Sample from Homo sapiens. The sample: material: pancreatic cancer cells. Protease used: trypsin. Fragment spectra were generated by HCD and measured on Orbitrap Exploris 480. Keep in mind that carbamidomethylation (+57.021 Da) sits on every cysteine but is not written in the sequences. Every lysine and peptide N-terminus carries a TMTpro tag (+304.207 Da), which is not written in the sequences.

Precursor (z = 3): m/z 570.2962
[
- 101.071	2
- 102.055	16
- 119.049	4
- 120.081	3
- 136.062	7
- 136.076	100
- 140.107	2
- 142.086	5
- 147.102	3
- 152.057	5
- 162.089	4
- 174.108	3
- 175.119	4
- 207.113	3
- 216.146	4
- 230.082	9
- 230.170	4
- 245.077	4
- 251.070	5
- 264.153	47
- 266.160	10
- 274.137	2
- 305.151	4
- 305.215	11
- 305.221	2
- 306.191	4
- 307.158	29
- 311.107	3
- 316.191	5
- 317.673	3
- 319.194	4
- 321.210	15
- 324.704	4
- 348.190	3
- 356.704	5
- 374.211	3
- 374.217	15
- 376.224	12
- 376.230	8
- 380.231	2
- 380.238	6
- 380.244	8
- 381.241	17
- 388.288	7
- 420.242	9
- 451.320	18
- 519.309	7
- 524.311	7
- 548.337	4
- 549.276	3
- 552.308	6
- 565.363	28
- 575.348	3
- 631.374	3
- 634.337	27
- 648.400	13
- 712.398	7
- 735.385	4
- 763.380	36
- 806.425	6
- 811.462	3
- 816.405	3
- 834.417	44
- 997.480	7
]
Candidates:
  DVDEAYM[Oxidation]NK, probability 0.99
Monoisotopic mass: 1707.8635 Da
Mass error: +1.9 ppm
Intensity explained: 56%
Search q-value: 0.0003
Protein match: Keratin, type II cytoskeletal 8 (KRT8, P05787)
Residues: 199-207
Species: Homo sapiens
Precursor neutral mass: 1707.867 Da
Residues whose order the peaks leave open: none
Interpreted peaks:
m/z 451.320: y1 +K
m/z 565.363: y2 +N
m/z 712.398: y3 +M[Oxidation]
m/z 356.704: y3(2+)
m/z 420.242: b1 +D
m/z 519.309: b2 +V
m/z 634.337: b3 +D
m/z 763.380: b4 +E
m/z 834.417: b5 +A
m/z 997.480: b6 +Y
m/z 548.337: y2-NH3
m/z 648.400: y3-CH4SO
m/z 324.704: y3-CH4SO(2+)
m/z 348.190: y3-NH3(2+)
m/z 811.462: y4-CH4SO
m/z 816.405: b5-H2O
m/z 735.385: a4
m/z 806.425: a5
m/z 245.077: internal DE
m/z 311.107: internal YM[Oxidation]
m/z 102.055: imm. E
m/z 136.076: imm. Y
m/z 305.215: cleaved tag